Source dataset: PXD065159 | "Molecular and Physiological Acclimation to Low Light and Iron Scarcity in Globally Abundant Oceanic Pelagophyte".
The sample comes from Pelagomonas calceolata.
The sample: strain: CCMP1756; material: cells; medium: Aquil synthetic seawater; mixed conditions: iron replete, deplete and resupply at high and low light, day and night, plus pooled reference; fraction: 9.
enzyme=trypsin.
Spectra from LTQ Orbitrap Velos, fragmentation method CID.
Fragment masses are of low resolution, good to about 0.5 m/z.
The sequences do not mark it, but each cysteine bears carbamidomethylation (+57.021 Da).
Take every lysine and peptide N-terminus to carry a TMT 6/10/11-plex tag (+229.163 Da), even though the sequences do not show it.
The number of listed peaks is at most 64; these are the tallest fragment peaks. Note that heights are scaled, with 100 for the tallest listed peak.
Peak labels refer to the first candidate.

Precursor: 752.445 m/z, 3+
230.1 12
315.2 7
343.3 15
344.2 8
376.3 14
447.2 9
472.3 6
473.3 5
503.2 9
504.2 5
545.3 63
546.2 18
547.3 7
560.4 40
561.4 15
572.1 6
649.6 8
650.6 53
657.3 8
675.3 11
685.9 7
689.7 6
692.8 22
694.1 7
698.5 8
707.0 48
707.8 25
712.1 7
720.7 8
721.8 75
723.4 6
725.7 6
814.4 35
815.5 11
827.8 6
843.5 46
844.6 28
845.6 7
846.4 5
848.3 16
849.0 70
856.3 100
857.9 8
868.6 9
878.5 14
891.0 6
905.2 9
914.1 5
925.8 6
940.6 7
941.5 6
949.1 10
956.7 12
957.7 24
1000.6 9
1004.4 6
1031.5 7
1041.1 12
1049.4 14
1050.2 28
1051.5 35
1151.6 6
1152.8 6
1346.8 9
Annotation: 376.3 = y1 +K | 447.2 = y2 +A | 560.4 = y3 +L | 675.3 = y4 +D | 843.5 = y6 +PA | 956.7 = y7 +L | 685.9 = y9++ +GK | 721.8 = y10++ +A | 827.8 = y12++ +PD | 856.3 = y13++ +G | 343.3 = b1 +I | 545.3 = b3 +SD | 814.4 = b6 +GPD | 650.6 = b9++ +AGK | 707.0 = b10++ +L | 848.3 = b13++ +PAD | 905.2 = b14++ +L | 940.6 = b15++ +A | 315.2 = a1 | 546.2 = b3 isotope | 561.4 = y3 isotope | 815.5 = b6 isotope | 844.6 = y6 isotope
Candidates:
* ISDGPDAGKLPADLAK (0.99)
Explained intensity: 58%
Cleavages seen: 11 of 15
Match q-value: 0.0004
Neutral mass: 2254.313 Da
Order not fixed by the main ion series: S2-D3, P5-D6, G8-K9, P11-A12